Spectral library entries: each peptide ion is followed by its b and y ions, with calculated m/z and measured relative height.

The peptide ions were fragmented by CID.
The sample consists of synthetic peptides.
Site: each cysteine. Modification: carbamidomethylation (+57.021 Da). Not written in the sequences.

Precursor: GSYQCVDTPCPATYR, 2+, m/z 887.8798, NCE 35
1. 338.1823 : 90 (y2)
2. 436.1827 : 30 (b4)
3. 439.2299 : 120 (y3)
4. 596.2133 : 80 (b5)
5. 607.3198 : 340 (y5)
6. 670.2921 : 30 (y11++)
7. 695.2817 : 170 (b6)
8. 734.3214 : 120 (y12++)
9. 767.3505 : 60 (y6)
10. 810.3087 : 190 (b7)
11. 815.8531 : 40 (y13++)
12. 859.3691 : 30 (y14++)
13. 864.4033 : 999 (y7)
14. 911.3564 : 360 (b8)
15. 965.4509 : 350 (y8)
16. 1008.4091 : 20 (b9)
17. 1080.4779 : 599 (y9)
18. 1168.4398 : 150 (b10)
19. 1179.5463 : 170 (y10)
20. 1336.5297 : 90 (b12)
21. 1339.5769 : 150 (y11)
22. 1437.5773 : 90 (b13)
23. 1600.6406 : 50 (b14)

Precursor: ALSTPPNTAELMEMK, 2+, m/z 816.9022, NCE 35
1. 278.1533 : 10 (y2)
2. 373.2082 : 20 (b4)
3. 407.1959 : 20 (y3)
4. 538.2364 : 20 (y4)
5. 582.2754 : 20 (y10++)
6. 630.8018 : 999 (y11++)
7. 651.3204 : 30 (y5)
8. 681.3566 : 90 (b7)
9. 724.8416 : 90 (y13++)
10. 780.3630 : 50 (y6)
11. 781.3837 : 30 (y14++)
12. 782.4043 : 20 (b8)
13. 851.4001 : 20 (y7)
14. 952.4478 : 10 (y8)
15. 982.4840 : 10 (b10)
16. 1095.5681 : 20 (b11)
17. 1163.5435 : 60 (y10)
18. 1226.6085 : 10 (b12)
19. 1260.5963 : 490 (y11)
20. 1355.6511 : 20 (b13)
21. 1361.6439 : 20 (y12)
22. 1448.6760 : 30 (y13)
23. 1486.6917 : 10 (b14)

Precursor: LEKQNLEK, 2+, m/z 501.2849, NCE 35
1. 147.1128 : 48 (y1)
2. 243.1339 : 193 (b2)
3. 276.1554 : 81 (y2)
4. 307.1689 : 32 (b5++)
5. 371.2289 : 210 (b3)
6. 380.2216 : 983 (y6++)
7. 389.2395 : 64 (y3)
8. 428.2322 : 48 (b7++)
9. 444.7429 : 322 (y7++)
10. 613.3304 : 226 (b5)
11. 631.3409 : 403 (y5)
12. 726.4145 : 113 (b6)
13. 759.4359 : 999 (y6)
14. 855.4570 : 242 (b7)
15. 888.4785 : 64 (y7)

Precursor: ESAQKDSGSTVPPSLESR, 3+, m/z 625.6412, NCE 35
1. 262.1510 : 10 (y2)
2. 344.6848 : 20 (y6++)
3. 393.2112 : 849 (y7++)
4. 416.1776 : 20 (b4)
5. 442.7455 : 30 (y8++)
6. 493.2693 : 20 (y9++)
7. 496.2200 : 50 (b10++)
8. 536.7853 : 480 (y10++)
9. 544.2725 : 10 (b5)
10. 545.7542 : 410 (b11++)
11. 591.3097 : 20 (y5)
12. 594.2806 : 30 (b12++)
13. 608.8120 : 40 (y12++)
14. 688.3624 : 50 (y6)
15. 785.4152 : 999 (y7)
16. 807.3863 : 20 (b16++)
17. 884.4836 : 20 (y8)
18. 991.4327 : 20 (b10)
19. 1072.5634 : 30 (y10)
20. 1090.5011 : 190 (b11)

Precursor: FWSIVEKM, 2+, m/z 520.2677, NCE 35
1. 150.0583 : 30 (y1)
2. 278.1533 : 70 (y2)
3. 334.1550 : 519 (b2)
4. 407.1959 : 80 (y3)
5. 421.1870 : 60 (b3)
6. 445.7422 : 180 (b7++)
7. 506.2643 : 190 (y4)
8. 534.2711 : 10 (b4)
9. 619.3484 : 100 (y5)
10. 633.3395 : 30 (b5)
11. 706.3804 : 999 (y6)
12. 762.3821 : 70 (b6)
13. 890.4771 : 180 (b7)
14. 892.4597 : 50 (y7)

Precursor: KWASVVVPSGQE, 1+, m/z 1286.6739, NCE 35
1. 517.2253 : 160 (y5)
2. 572.3191 : 60 (b5)
3. 616.2937 : 110 (y6)
4. 671.3875 : 140 (b6)
5. 715.3621 : 30 (y7)
6. 770.4559 : 999 (b7)
7. 867.5087 : 30 (b8)
8. 901.4625 : 30 (y9)
9. 954.5407 : 60 (b9)
10. 1011.5622 : 50 (b10)
11. 1139.6207 : 270 (b11)
12. 1158.5790 : 60 (y11)

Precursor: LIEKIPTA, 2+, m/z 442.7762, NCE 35
1. 227.1754 : 370 (b2)
2. 288.1554 : 100 (y3)
3. 356.2180 : 30 (b3)
4. 386.2342 : 30 (y7++)
5. 398.2524 : 150 (b7++)
6. 401.2395 : 20 (y4)
7. 484.3130 : 20 (b4)
8. 529.3344 : 50 (y5)
9. 597.3970 : 80 (b5)
10. 658.3770 : 999 (y6)
11. 694.4498 : 10 (b6)
12. 771.4611 : 30 (y7)
13. 795.4974 : 40 (b7)

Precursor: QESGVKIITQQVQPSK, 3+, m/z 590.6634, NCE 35
1. 258.1085 : 143 (b2)
2. 331.1976 : 999 (y3)
3. 407.7245 : 71 (y7++)
4. 428.2504 : 71 (b8++)
5. 458.2484 : 357 (y8++)
6. 459.2562 : 500 (y4)
7. 542.8035 : 143 (b10++)
8. 558.3246 : 642 (y5)
9. 571.3324 : 214 (y10++)
10. 635.3799 : 571 (y11++)
11. 656.3670 : 71 (b12++)
12. 686.3832 : 642 (y6)
13. 713.4248 : 143 (y13++)
14. 720.3963 : 143 (b13++)
15. 756.9409 : 999 (y14++)
16. 814.4418 : 285 (y7)
17. 915.4894 : 285 (y8)